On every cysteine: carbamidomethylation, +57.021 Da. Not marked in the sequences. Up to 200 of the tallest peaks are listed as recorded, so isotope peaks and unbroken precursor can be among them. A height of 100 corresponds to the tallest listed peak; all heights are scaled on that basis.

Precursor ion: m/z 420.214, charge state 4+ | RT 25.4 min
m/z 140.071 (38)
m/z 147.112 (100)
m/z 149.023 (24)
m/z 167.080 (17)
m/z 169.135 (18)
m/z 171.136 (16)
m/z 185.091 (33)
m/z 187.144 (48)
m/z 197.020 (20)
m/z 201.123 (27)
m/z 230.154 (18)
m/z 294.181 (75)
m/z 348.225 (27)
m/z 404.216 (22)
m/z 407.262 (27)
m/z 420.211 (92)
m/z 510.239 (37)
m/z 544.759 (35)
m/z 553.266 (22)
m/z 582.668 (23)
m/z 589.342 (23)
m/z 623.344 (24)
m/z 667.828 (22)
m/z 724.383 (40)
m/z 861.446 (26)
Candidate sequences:
1. ETLTKDEHTSELFK (very strong)
PTMs: none
Molecular formula: C73H116N18O27
Theoretical neutral mass: 1676.8257 Da
Organism: Saccharomyces cerevisiae
Precursor neutral mass: 1676.827 Da
Order not fixed by the main ion series: E1-L3, T4-K5, D6-E7, S10-E11
Peaks accounted for:
| m/z | ion |
|---|---|
| 147.112 | y1 |
| 294.181 | y2 |
| 407.262 | y3 |
| 420.211 | prec^4 |
| 544.759 | y9-NH3^2 |
| 553.266 | y9^2 |
| 623.344 | y5 |
| 667.828 | y11^2 |
| 724.383 | y6 |
| 861.446 | y7 |

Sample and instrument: Source species: Saccharomyces cerevisiae. The study asks when and how the nonsense-mediated mRNA decay factors Upf1, Upf2 and Upf3 associate with ribosomes in yeast. FLAG-tagged wild-type and mutant Upf proteins were immunopurified with their bound ribosomes, and the input and immunopurified ribosome fractions were analysed by mass spectrometry. Biological triplicates of each strain were measured in technical triplicate. Conditions of this sample: method: Orbitrap Fusion Lumos, C-terminal FLAG tag dataset. The enzyme used for digestion was trypsin.